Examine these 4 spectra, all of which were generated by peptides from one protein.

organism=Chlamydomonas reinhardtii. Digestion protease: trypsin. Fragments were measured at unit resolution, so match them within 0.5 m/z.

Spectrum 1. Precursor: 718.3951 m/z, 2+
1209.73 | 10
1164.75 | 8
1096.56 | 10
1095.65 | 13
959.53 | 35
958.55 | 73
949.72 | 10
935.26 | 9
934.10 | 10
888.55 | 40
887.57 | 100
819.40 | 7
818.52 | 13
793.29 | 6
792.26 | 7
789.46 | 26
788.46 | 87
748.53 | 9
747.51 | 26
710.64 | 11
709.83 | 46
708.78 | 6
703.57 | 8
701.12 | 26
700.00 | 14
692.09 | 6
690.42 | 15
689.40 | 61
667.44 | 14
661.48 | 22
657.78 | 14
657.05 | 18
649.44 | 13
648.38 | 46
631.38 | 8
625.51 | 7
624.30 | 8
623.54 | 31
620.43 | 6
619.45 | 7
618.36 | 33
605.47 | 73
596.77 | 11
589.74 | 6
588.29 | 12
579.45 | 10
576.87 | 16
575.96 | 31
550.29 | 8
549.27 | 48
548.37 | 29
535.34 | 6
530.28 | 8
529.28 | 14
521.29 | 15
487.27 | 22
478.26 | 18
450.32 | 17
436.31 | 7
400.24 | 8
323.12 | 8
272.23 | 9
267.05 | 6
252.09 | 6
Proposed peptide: LINHAVVAMSQPR
Probability correct: 0.99
Also possible: none close
Ions assigned: y(2) at 272.23 | b(3)-H2O at 323.12 | y(3) at 400.24 | a(4) at 450.32 | b(4) at 478.26 | y(4) at 487.27 | a(5) at 521.29 | y(10)^2 at 548.37 | b(5) at 549.27 | b(5) M+1 at 550.29 | y(11)^2 at 605.47 | y(5) at 618.36 | y(5) M+1 at 619.45 | b(6)-NH3 at 631.38 | b(6) at 648.38 | b(6) M+1 at 649.44 | y(6) at 689.40 | y(6) M+1 at 690.42 | p-H2O^2 at 709.83 | b(7) at 747.51 | b(7) M+1 at 748.53 | y(7) at 788.46 | y(7) M+1 at 789.46 | b(8) at 818.52 | b(8) M+1 at 819.40 | y(8) at 887.57 | y(8) M+1 at 888.55 | b(9) at 949.72 | y(9) at 958.55 | y(9) M+1 at 959.53 | y(10) at 1095.65 | y(10) M+1 at 1096.56 | b(11) at 1164.75 | y(11) at 1209.73

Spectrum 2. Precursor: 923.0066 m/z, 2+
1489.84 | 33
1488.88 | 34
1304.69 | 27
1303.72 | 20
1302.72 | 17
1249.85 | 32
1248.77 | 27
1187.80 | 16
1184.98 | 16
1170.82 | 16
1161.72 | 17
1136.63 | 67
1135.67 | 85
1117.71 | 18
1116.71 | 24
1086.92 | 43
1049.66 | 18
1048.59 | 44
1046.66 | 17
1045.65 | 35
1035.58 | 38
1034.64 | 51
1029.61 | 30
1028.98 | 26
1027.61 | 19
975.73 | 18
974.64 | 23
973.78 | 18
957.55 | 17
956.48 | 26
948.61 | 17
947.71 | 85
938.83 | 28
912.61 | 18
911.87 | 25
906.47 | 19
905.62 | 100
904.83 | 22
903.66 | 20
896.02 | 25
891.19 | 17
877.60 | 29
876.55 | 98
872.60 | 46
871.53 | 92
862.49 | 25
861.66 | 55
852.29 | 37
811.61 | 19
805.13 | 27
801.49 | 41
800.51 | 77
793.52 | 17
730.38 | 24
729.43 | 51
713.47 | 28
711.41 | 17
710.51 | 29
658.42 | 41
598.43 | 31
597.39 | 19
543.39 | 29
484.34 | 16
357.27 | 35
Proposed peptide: LAALDLLTYAAADGEPLK
Probability correct: 0.99
Also possible: none close
Ions assigned: y(3) at 357.27 | b(5) at 484.34 | y(5) at 543.39 | b(6) at 597.39 | y(6) at 658.42 | b(7) at 710.51 | y(7) at 729.43 | y(7) M+1 at 730.38 | b(8)-H2O at 793.52 | y(8) at 800.51 | y(8) M+1 at 801.49 | b(8) at 811.61 | y(9) at 871.53 | y(9) M+1 at 872.60 | b(9) at 974.64 | b(9) M+1 at 975.73 | b(10)-H2O at 1027.61 | y(10) at 1034.64 | y(10) M+1 at 1035.58 | b(10) at 1045.65 | b(10) M+1 at 1046.66 | b(11) at 1116.71 | b(11) M+1 at 1117.71 | y(11) at 1135.67 | y(11) M+1 at 1136.63 | b(12) at 1187.80 | y(12) at 1248.77 | b(13) at 1302.72 | b(15) at 1488.88 | b(15) M+1 at 1489.84

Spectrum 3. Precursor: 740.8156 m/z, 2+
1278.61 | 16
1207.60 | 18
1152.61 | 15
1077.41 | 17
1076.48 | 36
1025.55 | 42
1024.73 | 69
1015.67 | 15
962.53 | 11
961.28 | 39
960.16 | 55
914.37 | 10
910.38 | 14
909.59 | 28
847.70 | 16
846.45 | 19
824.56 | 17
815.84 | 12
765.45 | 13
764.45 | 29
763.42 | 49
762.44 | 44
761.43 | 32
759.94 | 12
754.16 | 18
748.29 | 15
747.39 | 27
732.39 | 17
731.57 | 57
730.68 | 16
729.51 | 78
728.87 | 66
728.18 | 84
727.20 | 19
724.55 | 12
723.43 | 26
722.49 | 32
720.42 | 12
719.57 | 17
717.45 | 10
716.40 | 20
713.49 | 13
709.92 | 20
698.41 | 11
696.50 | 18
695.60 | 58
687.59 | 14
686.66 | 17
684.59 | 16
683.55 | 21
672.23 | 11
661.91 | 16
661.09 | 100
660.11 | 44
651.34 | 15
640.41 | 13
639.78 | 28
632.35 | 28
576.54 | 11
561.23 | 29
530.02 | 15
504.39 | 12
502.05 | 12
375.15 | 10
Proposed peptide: TTAMDDVDAGEEAR
Probability correct: 0.99
Also possible: none close
Ions assigned: y(3) at 375.15 | y(4) at 504.39 | y(5) at 561.23 | y(6) at 632.35 | y(12)^2 at 639.78 | b(7)-H2O at 716.40 | b(7)-H2O M+1 at 717.45 | p-H2O^2 at 731.57 | y(7) at 747.39 | y(7) M+1 at 748.29 | y(8) at 846.45 | y(10) at 1076.48 | y(10) M+1 at 1077.41 | y(11) at 1207.60 | y(12) at 1278.61

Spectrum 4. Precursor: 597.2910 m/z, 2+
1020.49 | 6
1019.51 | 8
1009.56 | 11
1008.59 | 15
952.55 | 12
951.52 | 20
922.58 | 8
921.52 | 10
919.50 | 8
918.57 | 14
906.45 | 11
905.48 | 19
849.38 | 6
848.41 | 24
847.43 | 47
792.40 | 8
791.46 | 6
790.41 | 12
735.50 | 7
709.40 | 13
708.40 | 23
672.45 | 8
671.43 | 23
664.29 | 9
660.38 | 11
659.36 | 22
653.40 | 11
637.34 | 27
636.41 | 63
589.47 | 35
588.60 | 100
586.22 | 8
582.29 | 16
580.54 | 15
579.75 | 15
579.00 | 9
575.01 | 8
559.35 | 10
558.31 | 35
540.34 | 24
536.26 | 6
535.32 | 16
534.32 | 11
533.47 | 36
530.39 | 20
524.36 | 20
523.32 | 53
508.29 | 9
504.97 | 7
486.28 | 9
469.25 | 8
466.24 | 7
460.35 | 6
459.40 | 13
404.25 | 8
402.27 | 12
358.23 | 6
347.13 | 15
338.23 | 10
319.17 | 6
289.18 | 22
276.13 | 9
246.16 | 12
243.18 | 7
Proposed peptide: GAFAGMEQLNR
Probability correct: 0.99
Also possible: none close
Ions assigned: b(3) at 276.13 | y(2) at 289.18 | a(4) at 319.17 | b(4) at 347.13 | y(3) at 402.27 | b(5) at 404.25 | y(4) at 530.39 | y(9)^2 at 533.47 | b(6) at 535.32 | b(6) M+1 at 536.26 | p-H2O^2 at 588.60 | y(5) at 659.36 | y(5) M+1 at 660.38 | b(7) at 664.29 | y(6) at 790.41 | y(6) M+1 at 791.46 | b(8) at 792.40 | y(7) at 847.43 | y(7) M+1 at 848.41 | b(9) at 905.48 | b(9) M+1 at 906.45 | y(8) at 918.57 | y(8) M+1 at 919.50 | b(10) at 1019.51 | b(10) M+1 at 1020.49

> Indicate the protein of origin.
Uncharacterized protein (CHLRE_17g744147v5, A0A2K3CS00).